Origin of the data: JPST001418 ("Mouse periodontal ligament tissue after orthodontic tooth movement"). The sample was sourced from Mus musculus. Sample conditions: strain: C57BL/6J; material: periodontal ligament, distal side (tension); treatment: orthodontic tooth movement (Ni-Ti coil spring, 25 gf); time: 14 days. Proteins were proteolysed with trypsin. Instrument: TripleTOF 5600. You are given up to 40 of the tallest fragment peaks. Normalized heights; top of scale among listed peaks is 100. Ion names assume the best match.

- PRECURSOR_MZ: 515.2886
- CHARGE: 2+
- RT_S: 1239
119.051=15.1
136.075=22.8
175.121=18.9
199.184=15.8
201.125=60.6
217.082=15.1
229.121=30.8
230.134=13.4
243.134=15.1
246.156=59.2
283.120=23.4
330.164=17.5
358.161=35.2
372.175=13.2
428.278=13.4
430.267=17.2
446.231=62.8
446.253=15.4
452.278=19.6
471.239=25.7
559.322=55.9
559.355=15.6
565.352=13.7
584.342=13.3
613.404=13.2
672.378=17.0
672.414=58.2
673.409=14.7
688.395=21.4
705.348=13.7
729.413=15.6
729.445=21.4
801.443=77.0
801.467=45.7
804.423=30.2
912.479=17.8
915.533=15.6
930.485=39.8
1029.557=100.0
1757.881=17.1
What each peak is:
175.12,y1 +R
246.16,y2 +A
446.23,y4 +AE
559.32,y5 +L
672.41,y6 +L
801.44,y7 +E
930.49,y8 +E
229.12,b2 +VE
358.16,b3 +E
471.24,b4 +L
912.48,y8-H2O
201.13,a2
330.16,a3
1029.56,prec
243.13,internal EL
372.18,internal EEL
First choice: VEELLAEAR
Chance of being right: 0.99
Alternative assignments: none in contention
Calculated monoisotopic mass: 1028.5502 Da | Mass error: +12.1 ppm | Intensity explained: 61% | Backbone bonds with an ion: 7 of 8 | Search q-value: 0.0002 | Source protein: Galactokinase (Galk1, Q9R0N0) | Protein positions: 9-17 | Protein's organism: Mus musculus